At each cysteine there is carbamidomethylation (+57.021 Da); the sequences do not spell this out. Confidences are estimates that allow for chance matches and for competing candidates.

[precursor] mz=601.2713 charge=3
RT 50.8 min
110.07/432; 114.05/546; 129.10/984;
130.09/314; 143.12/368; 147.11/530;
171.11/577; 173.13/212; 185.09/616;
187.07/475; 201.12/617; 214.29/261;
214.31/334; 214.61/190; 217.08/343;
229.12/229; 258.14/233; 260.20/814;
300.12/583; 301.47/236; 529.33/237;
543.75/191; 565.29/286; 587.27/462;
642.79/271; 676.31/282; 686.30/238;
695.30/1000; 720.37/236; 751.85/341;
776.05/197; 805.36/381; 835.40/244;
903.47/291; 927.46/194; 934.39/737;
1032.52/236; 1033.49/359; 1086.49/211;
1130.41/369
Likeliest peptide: [+42.0106]-AADISESGGHDCKGDLK (very strong)
PTMs: acetylation on the N-terminus
Chemical formula: C72H116N22O30S
Precursor mass error: -1.5 ppm
Intensity explained: 63%
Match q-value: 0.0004
Neutral mass: 1800.792 Da
Residues whose order the peaks leave open: S5-E6, G8-H10, C12-D15
Fragment ions: y13^2+ (695.30), y1-18 (129.10), y2 (260.20), int. IS (201.12), b2 (185.09), b3 (300.12), b1 (114.05), y1 (147.11), int. AD (187.07), y11^2+ (587.27), imm. H (110.07), int. SE (217.08), y14^2+ (751.85), y1-17 (130.09), y12-18^2+ (642.79), y7 (835.40), y13-18^2+ (686.30), y6 (720.37), int. DI (229.12), int. IS-28 (173.13), y10 (1086.49), y10^2+ (543.75)

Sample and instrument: The sample was obtained from Sus scrofa domesticus. Protein digestion was performed with trypsin. Fragmentation by HCD; spectra measured on Q Exactive HF.